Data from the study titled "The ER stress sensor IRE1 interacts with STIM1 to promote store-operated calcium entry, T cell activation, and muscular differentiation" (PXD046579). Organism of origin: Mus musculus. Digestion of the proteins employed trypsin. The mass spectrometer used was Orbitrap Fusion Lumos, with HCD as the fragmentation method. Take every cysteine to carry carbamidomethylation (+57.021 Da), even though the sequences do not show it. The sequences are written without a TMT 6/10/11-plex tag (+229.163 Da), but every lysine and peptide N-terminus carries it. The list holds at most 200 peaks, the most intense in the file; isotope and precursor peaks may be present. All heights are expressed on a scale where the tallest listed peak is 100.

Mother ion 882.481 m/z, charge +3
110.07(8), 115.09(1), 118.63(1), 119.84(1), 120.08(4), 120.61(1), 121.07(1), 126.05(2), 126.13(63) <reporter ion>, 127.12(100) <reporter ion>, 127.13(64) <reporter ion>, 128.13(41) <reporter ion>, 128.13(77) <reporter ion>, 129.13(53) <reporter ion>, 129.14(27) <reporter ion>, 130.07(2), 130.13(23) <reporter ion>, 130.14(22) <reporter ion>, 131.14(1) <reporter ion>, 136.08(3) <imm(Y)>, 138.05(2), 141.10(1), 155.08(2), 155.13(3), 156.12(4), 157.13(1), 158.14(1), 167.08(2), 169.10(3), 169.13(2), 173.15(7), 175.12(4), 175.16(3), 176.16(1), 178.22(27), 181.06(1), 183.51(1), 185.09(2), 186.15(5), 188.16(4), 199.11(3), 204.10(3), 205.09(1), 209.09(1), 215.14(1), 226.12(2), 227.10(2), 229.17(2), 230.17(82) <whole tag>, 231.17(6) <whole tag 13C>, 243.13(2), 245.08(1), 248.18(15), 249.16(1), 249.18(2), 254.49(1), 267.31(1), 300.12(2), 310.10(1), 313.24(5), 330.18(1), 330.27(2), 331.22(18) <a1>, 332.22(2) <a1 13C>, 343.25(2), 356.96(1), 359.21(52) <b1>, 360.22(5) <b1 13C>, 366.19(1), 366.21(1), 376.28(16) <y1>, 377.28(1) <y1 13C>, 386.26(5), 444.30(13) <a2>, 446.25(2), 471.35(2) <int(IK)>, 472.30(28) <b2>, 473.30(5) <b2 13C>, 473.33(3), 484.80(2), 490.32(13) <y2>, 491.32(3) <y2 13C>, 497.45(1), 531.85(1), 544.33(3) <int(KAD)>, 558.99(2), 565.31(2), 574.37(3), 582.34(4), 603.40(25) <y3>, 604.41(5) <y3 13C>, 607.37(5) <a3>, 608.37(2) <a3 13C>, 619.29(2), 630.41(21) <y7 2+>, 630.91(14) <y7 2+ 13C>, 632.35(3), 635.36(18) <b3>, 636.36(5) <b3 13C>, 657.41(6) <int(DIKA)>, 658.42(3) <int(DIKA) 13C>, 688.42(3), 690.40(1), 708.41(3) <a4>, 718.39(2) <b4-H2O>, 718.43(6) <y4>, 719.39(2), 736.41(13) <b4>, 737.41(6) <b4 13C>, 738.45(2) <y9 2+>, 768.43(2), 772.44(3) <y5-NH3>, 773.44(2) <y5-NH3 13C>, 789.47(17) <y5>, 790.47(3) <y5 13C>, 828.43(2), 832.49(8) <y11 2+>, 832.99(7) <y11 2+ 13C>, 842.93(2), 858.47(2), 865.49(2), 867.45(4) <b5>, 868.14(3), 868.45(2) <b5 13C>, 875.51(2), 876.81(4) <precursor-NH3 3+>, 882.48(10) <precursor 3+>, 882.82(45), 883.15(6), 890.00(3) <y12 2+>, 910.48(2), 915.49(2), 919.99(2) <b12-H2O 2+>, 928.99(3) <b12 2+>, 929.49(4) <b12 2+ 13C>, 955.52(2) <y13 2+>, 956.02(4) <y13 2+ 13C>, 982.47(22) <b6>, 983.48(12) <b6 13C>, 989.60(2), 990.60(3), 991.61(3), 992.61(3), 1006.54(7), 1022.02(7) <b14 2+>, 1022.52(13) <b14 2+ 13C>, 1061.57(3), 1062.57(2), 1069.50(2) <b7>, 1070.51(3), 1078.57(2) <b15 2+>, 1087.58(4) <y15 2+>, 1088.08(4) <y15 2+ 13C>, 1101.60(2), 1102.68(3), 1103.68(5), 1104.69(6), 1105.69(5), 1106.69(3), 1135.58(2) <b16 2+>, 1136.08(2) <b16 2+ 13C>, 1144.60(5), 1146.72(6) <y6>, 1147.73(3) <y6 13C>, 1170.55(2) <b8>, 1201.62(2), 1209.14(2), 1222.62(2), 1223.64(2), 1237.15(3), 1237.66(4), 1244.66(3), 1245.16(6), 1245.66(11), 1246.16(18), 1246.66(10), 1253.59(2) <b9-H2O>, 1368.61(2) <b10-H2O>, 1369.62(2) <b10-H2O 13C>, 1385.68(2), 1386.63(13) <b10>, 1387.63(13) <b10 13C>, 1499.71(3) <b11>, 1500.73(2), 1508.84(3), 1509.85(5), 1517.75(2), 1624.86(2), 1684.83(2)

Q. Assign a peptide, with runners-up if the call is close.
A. EIYTMDSTTDIKADINK (prob. 99%)

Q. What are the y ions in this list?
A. y1, y2, y3, y4, y5, y6, y7, y9, y11, y12, y13 and y15.